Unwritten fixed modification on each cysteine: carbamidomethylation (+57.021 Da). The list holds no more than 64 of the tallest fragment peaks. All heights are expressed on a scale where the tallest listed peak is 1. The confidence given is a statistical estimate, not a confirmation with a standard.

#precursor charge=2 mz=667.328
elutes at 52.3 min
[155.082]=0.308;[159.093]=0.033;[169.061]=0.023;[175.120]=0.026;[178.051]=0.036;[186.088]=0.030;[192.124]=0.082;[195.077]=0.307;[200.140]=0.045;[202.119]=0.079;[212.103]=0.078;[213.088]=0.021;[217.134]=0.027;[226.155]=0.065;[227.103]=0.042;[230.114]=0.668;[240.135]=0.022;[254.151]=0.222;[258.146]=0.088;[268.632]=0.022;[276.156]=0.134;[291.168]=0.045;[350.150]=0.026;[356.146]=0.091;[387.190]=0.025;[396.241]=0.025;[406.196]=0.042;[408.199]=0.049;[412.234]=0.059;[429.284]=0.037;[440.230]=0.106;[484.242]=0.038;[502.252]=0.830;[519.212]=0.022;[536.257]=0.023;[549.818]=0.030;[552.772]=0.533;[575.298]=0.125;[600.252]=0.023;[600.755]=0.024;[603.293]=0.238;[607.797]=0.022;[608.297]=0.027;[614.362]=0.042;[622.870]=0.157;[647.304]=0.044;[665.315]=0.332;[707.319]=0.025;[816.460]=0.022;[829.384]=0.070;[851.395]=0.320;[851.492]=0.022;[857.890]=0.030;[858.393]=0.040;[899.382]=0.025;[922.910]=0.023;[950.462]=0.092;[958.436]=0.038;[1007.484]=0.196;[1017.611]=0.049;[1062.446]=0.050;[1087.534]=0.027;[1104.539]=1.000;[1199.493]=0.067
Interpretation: TQPGVWYPEEK, probability 99%
Mods: none
Formula: C62H88N14O19
Theoretical neutral mass: 1332.6350 Da
Share of listed intensity explained: 75%
Bond coverage: 7 of 10
Species: Chlamydomonas reinhardtii
Assignments: y9 (1104.54), y4 (502.25), b2 (230.11), y9^2 (552.77), y5 (665.32), y6 (851.40), internal-PG (155.08), internal-PGVWY (603.29), internal-PGV (254.15), y8 (1007.48), y2 (276.16), internal-PGVW (440.23), y7 (950.46), internal-PEE (356.15), y2-18 (258.15), a2 (202.12), b2-18 (212.10), y5-18 (647.30), internal-PE (227.10), y4-18 (484.24), imm. W (159.09), y10-18^2 13C (608.30), internal-WY (350.15), y3-18 (387.19), internal-YPEE (519.21), y10-18^2 (607.80), b2-17 (213.09)

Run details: Sample organism: Chlamydomonas reinhardtii. The enzyme used for digestion was trypsin. Spectrometer: Orbitrap Exploris 480.